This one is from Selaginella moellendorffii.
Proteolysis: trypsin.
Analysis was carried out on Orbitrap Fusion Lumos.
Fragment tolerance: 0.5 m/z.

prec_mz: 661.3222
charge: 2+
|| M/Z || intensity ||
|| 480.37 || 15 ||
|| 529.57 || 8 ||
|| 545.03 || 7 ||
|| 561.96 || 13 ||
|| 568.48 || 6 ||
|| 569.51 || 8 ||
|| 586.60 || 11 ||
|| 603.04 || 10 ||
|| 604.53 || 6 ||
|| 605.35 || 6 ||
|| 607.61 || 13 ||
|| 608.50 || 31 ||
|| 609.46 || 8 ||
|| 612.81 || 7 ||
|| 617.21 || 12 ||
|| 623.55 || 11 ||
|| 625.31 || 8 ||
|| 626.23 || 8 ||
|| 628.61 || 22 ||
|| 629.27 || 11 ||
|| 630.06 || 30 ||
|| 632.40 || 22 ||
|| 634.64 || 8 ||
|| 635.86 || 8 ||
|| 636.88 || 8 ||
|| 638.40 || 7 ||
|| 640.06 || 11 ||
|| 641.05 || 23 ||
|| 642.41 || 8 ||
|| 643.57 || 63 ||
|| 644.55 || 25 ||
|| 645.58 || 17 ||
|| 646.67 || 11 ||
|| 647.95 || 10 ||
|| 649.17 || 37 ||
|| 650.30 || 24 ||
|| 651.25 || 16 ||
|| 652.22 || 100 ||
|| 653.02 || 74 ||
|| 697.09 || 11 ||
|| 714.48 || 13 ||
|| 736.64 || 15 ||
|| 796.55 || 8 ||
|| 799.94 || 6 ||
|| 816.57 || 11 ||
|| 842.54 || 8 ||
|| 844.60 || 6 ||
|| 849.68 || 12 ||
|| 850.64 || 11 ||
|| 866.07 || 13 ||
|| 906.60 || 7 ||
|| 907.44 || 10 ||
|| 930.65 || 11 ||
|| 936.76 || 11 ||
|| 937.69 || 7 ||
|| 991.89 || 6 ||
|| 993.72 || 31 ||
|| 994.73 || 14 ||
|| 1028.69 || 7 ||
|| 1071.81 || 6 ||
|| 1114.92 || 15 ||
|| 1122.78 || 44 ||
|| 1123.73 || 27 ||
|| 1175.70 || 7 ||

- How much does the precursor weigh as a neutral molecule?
  By the relation M = (m/z − 1.00728) × 2, M is 1320.630 Da.

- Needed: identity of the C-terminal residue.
  K, that is, lysine.

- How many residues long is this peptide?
  The peptide has 13 residues.

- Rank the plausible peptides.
  AQEGSLQGAGEFK - confident, 99%

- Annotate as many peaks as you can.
  y4: 480.37
y11++: 561.96
b6-H2O: 568.48
b6-NH3: 569.51
b6: 586.60
y6: 608.50
y6 13C: 609.46
p-H2O++: 652.22
b7: 714.48
y7: 736.64
b9: 842.54
y8: 849.68
y9: 936.76
y9 13C: 937.69
y10: 993.72
y10 13C: 994.73
b11: 1028.69
y11: 1122.78
y11 13C: 1123.73
b12: 1175.70

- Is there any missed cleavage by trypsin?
  There are none.